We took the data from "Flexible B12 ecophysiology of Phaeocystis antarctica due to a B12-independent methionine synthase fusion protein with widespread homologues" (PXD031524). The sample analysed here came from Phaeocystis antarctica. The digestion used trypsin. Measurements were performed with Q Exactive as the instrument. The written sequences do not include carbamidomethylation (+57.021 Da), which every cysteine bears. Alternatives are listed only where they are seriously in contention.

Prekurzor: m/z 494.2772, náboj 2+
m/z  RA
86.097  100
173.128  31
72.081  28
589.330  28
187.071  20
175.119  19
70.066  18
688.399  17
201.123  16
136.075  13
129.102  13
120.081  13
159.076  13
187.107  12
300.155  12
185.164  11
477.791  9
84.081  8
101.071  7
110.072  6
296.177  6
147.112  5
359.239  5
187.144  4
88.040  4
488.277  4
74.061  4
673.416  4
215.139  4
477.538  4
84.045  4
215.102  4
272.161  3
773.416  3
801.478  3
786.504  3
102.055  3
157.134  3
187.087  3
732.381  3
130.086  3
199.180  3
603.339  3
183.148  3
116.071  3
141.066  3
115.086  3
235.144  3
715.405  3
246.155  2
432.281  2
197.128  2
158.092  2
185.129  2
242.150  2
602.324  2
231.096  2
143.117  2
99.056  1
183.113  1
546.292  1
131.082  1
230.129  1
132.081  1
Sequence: DALVTELAR - 99%
PTMs: none; Calculated mass: 986.5397 Da; Error: +0.2 ppm; Matched intensity: 63%; Bonds covered: 7 of 8; From protein: peptidylprolyl isomerase (PANT1444_LOCUS20261, A0A7S0NF69); Protein positions: 182-190; Precursor neutral mass: 986.540 Da
Ions assigned: imm. V at 72.081, imm. T at 74.061, imm. E-H2O at 84.045, imm. L/I at 86.097, a1 at 88.040, imm. E at 102.055, int. AL-CO at 157.134, y1-NH3 at 158.092, a2 at 159.076, int. VT-CO at 173.128, y1 at 175.119, int. VT-H2O at 183.113, int. AL at 185.129, b2 at 187.071, int. VT at 201.123, int. TE at 231.096, y2 at 246.155, a3 at 272.161, b3 at 300.155, y3 at 359.239, y4 at 488.277, y5 at 589.330, y6 at 688.399, y7 at 801.478